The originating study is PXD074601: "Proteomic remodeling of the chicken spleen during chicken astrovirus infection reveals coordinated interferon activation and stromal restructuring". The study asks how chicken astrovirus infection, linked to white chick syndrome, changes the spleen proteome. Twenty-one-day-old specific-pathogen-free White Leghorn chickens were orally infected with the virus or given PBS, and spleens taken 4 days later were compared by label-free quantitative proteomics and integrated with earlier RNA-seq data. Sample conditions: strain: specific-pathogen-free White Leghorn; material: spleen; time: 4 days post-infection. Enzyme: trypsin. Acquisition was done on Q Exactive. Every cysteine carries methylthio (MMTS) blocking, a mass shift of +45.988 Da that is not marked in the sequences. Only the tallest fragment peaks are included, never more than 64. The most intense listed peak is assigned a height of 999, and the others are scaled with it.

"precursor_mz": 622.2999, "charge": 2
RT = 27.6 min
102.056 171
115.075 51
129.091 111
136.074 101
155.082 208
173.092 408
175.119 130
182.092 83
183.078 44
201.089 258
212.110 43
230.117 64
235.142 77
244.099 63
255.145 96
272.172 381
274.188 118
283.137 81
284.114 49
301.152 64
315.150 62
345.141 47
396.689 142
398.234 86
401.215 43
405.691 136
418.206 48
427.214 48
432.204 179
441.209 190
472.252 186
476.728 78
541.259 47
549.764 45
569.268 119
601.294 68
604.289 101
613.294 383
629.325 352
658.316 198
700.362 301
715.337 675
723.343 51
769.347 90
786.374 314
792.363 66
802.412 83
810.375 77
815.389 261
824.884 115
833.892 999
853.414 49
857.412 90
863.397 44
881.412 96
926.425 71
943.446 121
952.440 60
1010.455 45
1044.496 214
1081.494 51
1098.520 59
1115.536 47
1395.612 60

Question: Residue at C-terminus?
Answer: It is arginine (R).

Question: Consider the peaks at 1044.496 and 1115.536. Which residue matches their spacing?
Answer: The observed gap, 71.040, agrees with the residue mass of alanine (A), 71.037.

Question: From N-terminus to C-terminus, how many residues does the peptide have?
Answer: It contains 11 residues.

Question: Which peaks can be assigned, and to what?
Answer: 175.12 -> y1+ | 274.19 -> y2+ | 629.33 -> y5+ | 700.36 -> y6+ | 815.39 -> y7+ | 943.45 -> y8+ | 1044.50 -> y9+ | 1115.54 -> y10+ | 301.15 -> b3+ | 926.43 -> y8-NH3+ | 1098.52 -> y10-NH3+ | 549.76 -> y10-NH3++ | 182.09 -> b2-H2O+ | 183.08 -> b2-NH3+ | 283.14 -> b3-H2O+ | 613.29 -> precursor-H2O++ | 345.14 -> internal TQD | 102.06 -> imm E

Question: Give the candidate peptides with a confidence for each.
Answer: QATQDAPEEVR
Assignment confidence: 99%

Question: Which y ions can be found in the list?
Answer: y1, y2, y5, y6, y7, y8, y9 and y10.

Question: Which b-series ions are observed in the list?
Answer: b3.

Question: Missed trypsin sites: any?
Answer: None present.

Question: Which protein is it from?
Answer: CWC15 spliceosome associated protein homolog (CWC15, E1C8V6), residues 45 to 55.